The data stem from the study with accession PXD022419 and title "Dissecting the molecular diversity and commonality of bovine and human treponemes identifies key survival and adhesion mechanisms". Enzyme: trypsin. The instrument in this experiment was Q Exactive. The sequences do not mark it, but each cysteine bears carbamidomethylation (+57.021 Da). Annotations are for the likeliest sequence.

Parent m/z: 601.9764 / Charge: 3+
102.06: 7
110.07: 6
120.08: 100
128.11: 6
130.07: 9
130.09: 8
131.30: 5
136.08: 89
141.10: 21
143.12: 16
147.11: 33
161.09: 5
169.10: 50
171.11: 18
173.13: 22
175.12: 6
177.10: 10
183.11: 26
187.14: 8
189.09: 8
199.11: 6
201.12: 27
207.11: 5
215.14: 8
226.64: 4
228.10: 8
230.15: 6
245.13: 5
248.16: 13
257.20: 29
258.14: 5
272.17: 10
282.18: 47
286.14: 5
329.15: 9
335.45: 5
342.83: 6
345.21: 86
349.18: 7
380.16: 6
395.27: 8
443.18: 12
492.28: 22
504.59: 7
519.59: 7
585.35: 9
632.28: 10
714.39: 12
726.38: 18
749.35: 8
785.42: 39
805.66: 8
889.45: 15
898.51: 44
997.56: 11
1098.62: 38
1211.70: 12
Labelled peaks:
147.11: y1 +K
248.16: y2 +T
345.21: y3 +P
492.28: y4 +F
726.38: y6 +SF
889.45: y7 +Y
189.09: b2 +TS
130.09: y1-NH3
230.15: y2-H2O
228.10: b3-H2O
329.15: b4-H2O
161.09: a2
143.12: internal IG-CO
171.11: internal IG
187.14: internal TI-CO
199.11: internal PT
215.14: internal TI
286.14: internal IGD
120.08: immonium F
136.08: immonium Y
Leading candidate: TSGTIGDIGIYSFFPTK, 0.99
Calculated mass: 1802.9091 Da
Precursor error: -0.9 ppm
Explained intensity: 47%
Backbone bonds with an ion: 7 of 16
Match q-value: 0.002
Measured neutral mass: 1802.907 Da
Residues whose order the peaks leave open: T1-S2, G3-I10, S12-F13